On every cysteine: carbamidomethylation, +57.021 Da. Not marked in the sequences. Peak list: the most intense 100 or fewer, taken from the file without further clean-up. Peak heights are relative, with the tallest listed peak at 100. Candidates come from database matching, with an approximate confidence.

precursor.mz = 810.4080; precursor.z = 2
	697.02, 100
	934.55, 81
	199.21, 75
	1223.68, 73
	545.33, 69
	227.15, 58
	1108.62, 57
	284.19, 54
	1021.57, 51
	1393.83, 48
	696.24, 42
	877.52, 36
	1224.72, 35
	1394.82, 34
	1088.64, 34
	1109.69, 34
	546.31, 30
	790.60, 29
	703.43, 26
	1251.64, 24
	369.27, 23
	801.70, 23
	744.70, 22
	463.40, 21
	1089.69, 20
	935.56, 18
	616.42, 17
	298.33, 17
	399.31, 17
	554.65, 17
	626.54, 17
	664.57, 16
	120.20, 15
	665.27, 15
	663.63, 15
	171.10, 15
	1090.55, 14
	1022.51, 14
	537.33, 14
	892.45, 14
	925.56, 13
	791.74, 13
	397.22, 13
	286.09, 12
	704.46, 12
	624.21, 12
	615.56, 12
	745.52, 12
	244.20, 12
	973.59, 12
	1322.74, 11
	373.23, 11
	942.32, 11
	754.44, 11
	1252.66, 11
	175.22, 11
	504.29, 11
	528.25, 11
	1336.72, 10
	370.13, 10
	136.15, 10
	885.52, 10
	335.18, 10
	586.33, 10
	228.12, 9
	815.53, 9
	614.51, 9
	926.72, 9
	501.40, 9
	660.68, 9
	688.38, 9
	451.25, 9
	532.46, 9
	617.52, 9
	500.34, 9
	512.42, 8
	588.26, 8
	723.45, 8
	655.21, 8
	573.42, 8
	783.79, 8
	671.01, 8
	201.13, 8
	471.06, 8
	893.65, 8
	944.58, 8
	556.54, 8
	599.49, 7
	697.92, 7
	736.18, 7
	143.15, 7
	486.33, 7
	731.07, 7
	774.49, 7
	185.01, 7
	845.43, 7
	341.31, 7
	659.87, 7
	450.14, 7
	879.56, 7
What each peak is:
175.22 y1
335.18 y2
545.33 y4
616.42 y5
703.43 y6
790.60 y7
877.52 y8
934.55 y9
1021.57 y10
1108.62 y11
1223.68 y12
1336.72 y13
1393.83 y14
227.15 b2
284.19 b3
512.42 b5
659.87 y13-H2O²⁺
199.21 a2
801.70 precursor-H2O²⁺
546.31 y4+i
617.52 y5+i
704.46 y6+i
791.74 y7+i
935.56 y9+i
1022.51 y10+i
1109.69 y11+i
1224.72 y12+i
1394.82 y14+i
Likeliest peptide: ILGLDSSGSSSAPLCR (confident)
PTMs: only the fixed ones | Molecular formula: C66H114N20O25S | Mass error: +1.8 ppm | Explained intensity: 50% | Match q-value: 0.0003 | Measured neutral mass: 1618.801 Da | Residues the ladder does not order: P13-L14

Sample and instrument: Species sampled: Toxoplasma gondii. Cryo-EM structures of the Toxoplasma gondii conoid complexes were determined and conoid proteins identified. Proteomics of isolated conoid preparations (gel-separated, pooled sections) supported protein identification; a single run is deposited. The digestion used trypsin. Run on Orbitrap Eclipse. MS2 resolution: low (0.5 m/z tolerance).